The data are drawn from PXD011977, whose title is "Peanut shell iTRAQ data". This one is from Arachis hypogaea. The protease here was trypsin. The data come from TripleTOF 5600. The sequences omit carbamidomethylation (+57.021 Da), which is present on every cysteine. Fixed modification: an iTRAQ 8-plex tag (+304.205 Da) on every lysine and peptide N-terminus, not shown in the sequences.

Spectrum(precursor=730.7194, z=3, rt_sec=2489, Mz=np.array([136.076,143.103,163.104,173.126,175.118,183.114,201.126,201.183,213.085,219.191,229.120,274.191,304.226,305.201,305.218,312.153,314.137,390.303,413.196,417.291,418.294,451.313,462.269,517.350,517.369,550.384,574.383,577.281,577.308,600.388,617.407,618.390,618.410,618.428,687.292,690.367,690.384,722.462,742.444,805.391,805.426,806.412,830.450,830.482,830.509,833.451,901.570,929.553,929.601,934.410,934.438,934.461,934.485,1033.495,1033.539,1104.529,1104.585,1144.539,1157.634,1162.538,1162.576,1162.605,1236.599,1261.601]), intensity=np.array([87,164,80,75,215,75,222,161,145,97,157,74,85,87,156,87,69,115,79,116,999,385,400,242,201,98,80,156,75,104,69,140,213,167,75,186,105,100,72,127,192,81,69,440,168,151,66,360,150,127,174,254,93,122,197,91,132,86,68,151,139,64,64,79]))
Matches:
  IVTPDVVEVEDLDSTVR (confidence 0.99)
Formula: C88[13C]7H160N23[15N]O34; Monoisotopic mass: 2189.1734 Da; Mass error: -16.9 ppm; Explained intensity: 43%; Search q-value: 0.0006
Assignments:
m/z 418.29: b1
m/z 830.48: b5
m/z 462.27: y4
m/z 929.55: b6
m/z 175.12: y1
m/z 618.41: b3
m/z 517.37: b2
m/z 934.44: y8
m/z 577.28: y5
m/z 1162.58: y10
m/z 805.39: y7
m/z 1033.50: y9
m/z 390.30: a1
m/z 690.38: y6
m/z 600.39: b3-18
m/z 312.15: PDV internal
m/z 1144.54: y10-18
m/z 1261.60: y11
m/z 274.19: y2